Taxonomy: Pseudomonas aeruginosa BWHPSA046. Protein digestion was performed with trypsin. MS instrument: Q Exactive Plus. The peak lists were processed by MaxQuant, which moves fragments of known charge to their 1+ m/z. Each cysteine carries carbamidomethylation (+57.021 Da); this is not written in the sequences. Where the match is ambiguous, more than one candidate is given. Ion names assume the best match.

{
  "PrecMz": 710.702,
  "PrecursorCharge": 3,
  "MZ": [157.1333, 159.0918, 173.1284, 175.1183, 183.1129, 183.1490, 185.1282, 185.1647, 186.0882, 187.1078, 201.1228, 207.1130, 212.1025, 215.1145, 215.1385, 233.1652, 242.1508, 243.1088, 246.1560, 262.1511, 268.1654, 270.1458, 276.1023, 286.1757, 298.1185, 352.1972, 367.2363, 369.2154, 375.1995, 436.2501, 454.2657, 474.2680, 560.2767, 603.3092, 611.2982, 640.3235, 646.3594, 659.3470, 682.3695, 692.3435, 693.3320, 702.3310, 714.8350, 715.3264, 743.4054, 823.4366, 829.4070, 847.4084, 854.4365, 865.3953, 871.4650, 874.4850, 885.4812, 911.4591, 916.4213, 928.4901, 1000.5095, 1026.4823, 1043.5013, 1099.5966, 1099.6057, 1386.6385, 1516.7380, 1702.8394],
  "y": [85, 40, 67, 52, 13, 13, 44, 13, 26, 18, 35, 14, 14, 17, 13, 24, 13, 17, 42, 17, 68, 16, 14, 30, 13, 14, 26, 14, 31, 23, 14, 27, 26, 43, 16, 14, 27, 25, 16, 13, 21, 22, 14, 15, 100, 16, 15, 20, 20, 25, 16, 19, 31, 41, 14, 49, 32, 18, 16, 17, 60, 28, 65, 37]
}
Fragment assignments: nothing assigned
Rank 1: none found